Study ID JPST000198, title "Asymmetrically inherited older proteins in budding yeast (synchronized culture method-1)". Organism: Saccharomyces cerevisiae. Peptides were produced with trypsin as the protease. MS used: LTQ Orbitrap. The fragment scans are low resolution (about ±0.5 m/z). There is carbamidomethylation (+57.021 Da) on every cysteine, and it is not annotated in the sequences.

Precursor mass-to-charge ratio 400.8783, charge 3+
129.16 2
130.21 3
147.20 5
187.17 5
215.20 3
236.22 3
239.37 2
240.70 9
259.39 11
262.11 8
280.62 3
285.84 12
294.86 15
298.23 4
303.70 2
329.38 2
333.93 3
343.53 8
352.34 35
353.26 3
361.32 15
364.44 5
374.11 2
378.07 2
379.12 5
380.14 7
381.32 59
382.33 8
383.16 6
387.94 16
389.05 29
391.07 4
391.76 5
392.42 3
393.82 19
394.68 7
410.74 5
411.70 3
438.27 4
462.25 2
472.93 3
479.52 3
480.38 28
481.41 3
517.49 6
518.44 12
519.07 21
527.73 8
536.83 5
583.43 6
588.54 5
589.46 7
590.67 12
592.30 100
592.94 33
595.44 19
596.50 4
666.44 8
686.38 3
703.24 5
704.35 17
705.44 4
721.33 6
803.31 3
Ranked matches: unidentified
Observed mass: 1199.613 Da